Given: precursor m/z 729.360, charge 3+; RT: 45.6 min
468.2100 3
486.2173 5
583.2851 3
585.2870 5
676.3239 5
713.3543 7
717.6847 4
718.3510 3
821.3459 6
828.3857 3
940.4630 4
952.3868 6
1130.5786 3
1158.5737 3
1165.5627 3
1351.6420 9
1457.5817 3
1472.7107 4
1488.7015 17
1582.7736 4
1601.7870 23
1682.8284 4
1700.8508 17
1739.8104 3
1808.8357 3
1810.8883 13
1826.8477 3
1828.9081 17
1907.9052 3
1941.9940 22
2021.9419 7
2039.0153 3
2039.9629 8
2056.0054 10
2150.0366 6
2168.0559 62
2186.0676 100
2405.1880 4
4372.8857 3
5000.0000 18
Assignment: EDIQVLHWHSLDHESVNK (prob. 0.99)
PTMs: none | Calculated mass: 2185.0552 Da | Matched intensity: 68% | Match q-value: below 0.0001
Identified fragments:
468.2100	b4-H2O
486.2173	b4
583.2851	y10^2
585.2870	b5
676.3239	y11^2
713.3543	y6
828.3857	y7
1130.5786	a9
1158.5737	b9
1165.5627	y10
1351.6420	y11
1488.7015	y12
1601.7870	y13
1682.8284	y14-H2O
1700.8508	y14
1739.8104	b14
1808.8357	b15-H2O
1810.8883	y15-H2O
1826.8477	b15
1828.9081	y15
1907.9052	b16-H2O
1941.9940	y16
2021.9419	b17-H2O
2039.0153	y17-H2O
2039.9629	b17
2186.0676	p

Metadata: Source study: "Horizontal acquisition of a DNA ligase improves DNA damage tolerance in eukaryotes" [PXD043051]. Sample source (organism): Adineta vaga. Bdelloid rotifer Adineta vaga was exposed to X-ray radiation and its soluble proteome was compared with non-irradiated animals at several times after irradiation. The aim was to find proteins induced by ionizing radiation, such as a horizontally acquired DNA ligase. The sample: material: whole animal soluble protein extract. For digestion, trypsin was used. Acquisition was done on timsTOF Pro.